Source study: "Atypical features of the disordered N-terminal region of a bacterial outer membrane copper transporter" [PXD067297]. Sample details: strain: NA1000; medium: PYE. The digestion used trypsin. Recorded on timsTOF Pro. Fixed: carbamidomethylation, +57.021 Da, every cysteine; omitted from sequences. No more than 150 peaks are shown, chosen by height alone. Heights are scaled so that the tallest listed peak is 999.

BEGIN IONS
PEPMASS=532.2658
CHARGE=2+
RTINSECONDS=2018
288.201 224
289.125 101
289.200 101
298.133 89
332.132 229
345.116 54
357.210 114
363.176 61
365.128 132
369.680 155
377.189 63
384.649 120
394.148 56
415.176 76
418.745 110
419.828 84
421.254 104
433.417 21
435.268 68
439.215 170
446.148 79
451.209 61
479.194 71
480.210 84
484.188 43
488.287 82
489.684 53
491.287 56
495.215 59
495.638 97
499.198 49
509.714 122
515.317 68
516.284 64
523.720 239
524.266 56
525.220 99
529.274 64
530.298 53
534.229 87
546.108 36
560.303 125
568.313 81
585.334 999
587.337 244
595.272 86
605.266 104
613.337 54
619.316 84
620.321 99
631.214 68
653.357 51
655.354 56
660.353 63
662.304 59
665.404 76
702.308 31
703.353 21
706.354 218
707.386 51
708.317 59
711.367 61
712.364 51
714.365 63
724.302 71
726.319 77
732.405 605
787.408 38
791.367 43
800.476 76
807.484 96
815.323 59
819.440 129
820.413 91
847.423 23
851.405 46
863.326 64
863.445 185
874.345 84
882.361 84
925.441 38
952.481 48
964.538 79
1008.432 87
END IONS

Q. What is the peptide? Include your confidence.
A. AEMFPAEIR
Match probability: 0.99

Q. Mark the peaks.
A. 288.201 y(2), 332.132 b(3), 479.194 b(4), 488.287 y(4), 568.313 y(5)-17, 585.334 y(5), 732.405 y(6), 863.445 y(7)

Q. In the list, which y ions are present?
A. y2, y4, y5, y6 and y7.

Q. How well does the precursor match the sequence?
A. Expected m/z 532.2657; deviation +0.2 ppm.

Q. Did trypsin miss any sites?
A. None present.

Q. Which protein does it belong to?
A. Alpha-ketoglutarate permease (CCNA_01071, A0A0H3C6F0), residues 404 to 412.